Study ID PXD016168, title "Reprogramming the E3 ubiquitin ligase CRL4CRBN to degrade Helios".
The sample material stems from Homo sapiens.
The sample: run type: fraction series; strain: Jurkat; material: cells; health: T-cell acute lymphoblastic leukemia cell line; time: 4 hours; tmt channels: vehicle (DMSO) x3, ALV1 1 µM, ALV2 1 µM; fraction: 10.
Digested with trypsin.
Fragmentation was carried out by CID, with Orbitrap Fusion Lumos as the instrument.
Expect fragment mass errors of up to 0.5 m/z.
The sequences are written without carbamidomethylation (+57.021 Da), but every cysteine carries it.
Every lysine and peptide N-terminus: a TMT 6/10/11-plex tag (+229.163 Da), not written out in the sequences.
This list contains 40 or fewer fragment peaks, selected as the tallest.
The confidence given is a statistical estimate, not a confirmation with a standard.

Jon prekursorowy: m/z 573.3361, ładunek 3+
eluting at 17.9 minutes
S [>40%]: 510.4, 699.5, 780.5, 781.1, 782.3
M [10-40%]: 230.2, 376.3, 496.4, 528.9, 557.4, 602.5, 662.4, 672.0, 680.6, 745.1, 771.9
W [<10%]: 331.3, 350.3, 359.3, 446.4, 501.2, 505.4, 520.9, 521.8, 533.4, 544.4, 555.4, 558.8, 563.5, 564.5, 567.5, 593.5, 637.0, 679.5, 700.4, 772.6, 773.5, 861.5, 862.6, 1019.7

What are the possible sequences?
1. ESSEKPPEK | 99%

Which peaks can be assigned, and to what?
b5^2 510.4, y4 699.5, y5^2 528.9, y8^2 680.6, b4 662.4, y1 376.3, y3 602.5, p-18^3 567.5, b6^2 558.8, y7^2 637.0, b1 359.3, y4^2 350.3, b5 1019.7, y4 M+1 700.4, a1 331.3, b2 446.4, b3 533.4, y6^2 593.5

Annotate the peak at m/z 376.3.
m/z 376.3 is due to y1, that is, the last residue (K), charge 1+.

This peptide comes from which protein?
Microtubule-associated protein 1A (MAP1A, P78559), residues 365 to 373.

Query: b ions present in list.
b1, b2, b3, b4, b5 and b6.